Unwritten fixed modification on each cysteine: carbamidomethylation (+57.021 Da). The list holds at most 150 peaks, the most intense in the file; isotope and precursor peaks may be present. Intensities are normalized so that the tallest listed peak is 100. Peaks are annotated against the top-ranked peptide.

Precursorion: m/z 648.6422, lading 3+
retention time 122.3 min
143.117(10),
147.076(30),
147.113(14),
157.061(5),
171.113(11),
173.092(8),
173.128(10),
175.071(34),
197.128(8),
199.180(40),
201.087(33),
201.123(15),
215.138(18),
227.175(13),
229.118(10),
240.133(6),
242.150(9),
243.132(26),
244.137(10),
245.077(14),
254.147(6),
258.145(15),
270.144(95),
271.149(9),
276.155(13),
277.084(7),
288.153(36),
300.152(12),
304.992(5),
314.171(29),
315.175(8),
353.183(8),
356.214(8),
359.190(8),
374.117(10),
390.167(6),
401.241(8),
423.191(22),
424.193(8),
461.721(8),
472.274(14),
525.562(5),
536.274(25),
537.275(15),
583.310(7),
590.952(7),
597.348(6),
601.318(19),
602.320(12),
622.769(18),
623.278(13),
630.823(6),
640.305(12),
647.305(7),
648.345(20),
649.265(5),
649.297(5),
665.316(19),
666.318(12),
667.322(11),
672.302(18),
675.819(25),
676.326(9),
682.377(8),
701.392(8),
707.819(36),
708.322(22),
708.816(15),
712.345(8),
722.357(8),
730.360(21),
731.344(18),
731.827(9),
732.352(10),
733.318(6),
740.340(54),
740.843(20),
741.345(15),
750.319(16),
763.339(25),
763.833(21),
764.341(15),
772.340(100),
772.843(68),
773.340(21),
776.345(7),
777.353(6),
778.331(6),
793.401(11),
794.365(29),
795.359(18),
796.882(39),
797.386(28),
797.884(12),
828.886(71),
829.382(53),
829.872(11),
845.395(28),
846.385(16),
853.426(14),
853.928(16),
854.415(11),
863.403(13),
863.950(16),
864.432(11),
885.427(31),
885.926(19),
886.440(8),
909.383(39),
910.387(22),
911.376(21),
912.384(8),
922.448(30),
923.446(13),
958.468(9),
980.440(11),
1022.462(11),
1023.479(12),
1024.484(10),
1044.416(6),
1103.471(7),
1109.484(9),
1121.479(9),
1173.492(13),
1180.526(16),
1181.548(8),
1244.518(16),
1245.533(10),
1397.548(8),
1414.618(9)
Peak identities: [(143.117, "int(AV-CO)"), (147.076, "a2"), (147.113, "y1"), (157.061, "b2-H2O"), (171.113, "int(AV)"), (173.092, "int(EA-CO)"), (173.128, "int(SL-CO)"), (175.071, "b2"), (199.180, "int(LI-CO)"), (201.087, "int(EA)"), (201.123, "int(SL)"), (215.138, "int(IE-CO)"), (227.175, "int(LI)"), (229.118, "int(LD)"), (242.150, "int(AVA)"), (243.132, "int(IE)"), (244.137, "int(IE) isotope"), (245.077, "int(DE)"), (258.145, "y2-H2O"), (270.144, "b3-H2O"), (271.149, "b3-H2O isotope"), (276.155, "y2"), (277.084, "int(M(ox)E)"), (288.153, "b3"), (300.152, "int(EAV)"), (314.171, "int(IEA)"), (315.175, "int(IEA) isotope"), (359.190, "y3-CH4SO"), (374.117, "int(DEE)"), (390.167, "int(ELM(ox))"), (401.241, "b4"), (423.191, "y3"), (424.193, "y3 isotope"), (472.274, "y4-CH4SO"), (536.274, "y4"), (537.275, "y4 isotope"), (583.310, "b6-H2O"), (601.318, "b6"), (602.320, "b6 isotope"), (622.769, "y10 2+"), (640.305, "y11-CH4SO 2+"), (665.316, "y5"), (666.318, "y5 isotope"), (672.302, "y11 2+"), (675.819, "y12-CH4SO 2+"), (676.326, "y12-CH4SO 2+ isotope"), (682.377, "b7-H2O"), (707.819, "y12 2+"), (708.322, "y12 2+ isotope"), (730.360, "y6-CH4SO"), (740.340, "y13-CH4SO 2+"), (740.843, "y13-CH4SO 2+ isotope"), (741.345, "y13-CH4SO 2+ 2nd isotope"), (763.339, "y13-H2O 2+"), (772.340, "y13 2+"), (772.843, "y13 2+ isotope"), (773.340, "y13 2+ 2nd isotope"), (776.345, "y6-H2O"), (777.353, "y6-H2O isotope"), (794.365, "y6"), (796.882, "y14-CH4SO 2+"), (797.386, "y14-CH4SO 2+ isotope"), (797.884, "y14-CH4SO 2+ 2nd isotope"), (828.886, "y14 2+"), (829.382, "y14 2+ isotope"), (853.426, "y15-CH4SO 2+"), (853.928, "y15-CH4SO 2+ isotope"), (885.427, "y15 2+"), (885.926, "y15 2+ isotope"), (909.383, "y7"), (910.387, "y7 isotope"), (922.448, "b9"), (923.446, "b9 isotope"), (958.468, "y8-CH4SO"), (1022.462, "y8"), (1173.492, "y9"), (1180.526, "y10-CH4SO"), (1244.518, "y10")]
Possible peptides:
1) SSLIEAVAELDEELM(ox)EK plus a sodium ion in place of a proton (+21.982 Da), site not determined	90%
Protein: Elongation factor G (fusA, A0ABN3ZF15)
Organism: Bacillus atrophaeus

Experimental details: The sample was prepared from Bacillus atrophaeus ATCC 9372. Recorded for this sample: strain: ATCC 9372; material: spores; extract: SDS-PAGE single band, trypsin digest. Enzymatic digestion was performed using trypsin. For these measurements the instrument was Q Exactive HF.